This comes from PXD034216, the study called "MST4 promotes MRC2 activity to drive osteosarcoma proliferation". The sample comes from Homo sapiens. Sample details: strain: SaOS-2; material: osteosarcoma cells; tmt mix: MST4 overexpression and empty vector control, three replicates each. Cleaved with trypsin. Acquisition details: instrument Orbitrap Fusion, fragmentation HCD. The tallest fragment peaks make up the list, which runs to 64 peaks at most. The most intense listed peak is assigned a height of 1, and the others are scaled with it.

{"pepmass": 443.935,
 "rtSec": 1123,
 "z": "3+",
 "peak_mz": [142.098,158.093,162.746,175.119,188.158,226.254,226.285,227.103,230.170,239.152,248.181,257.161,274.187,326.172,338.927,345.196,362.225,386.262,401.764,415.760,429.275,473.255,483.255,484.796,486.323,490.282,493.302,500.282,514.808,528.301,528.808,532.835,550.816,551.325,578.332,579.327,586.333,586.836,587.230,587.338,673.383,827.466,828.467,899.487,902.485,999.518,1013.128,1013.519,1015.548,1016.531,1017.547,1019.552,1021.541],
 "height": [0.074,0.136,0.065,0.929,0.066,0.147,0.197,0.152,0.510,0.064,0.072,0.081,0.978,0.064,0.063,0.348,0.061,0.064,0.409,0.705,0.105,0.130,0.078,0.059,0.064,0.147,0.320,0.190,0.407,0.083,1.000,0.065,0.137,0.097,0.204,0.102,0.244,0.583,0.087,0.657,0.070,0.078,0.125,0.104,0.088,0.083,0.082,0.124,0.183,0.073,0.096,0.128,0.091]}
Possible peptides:
* (tmt)-N(deam)QK(tmt)PEVR: very strong
Modifications: a TMT 6/10/11-plex tag on the N-terminus, deamidation on N1 and a TMT 6/10/11-plex tag on K3
Chemical formula: C52[13C]8H102N14[15N]2O17
Calculated mass: 1328.7818 Da
Precursor neutral mass: 1328.783 Da
Stretches of unproven order: P4-E5
Fragment annotation: y1-NH3 (158.093), y1 (175.119), int. PE (227.103), intact tag (230.170), y2-NH3 (257.161), y2 (274.187), int. PEV (326.172), b1 (345.196), b3++ (415.760), y5++ (429.275), b2 (473.255), y4-NH3 (483.255), int. QK(tmt) (486.323), y6++ (493.302), y4 (500.282), b5++ (528.808)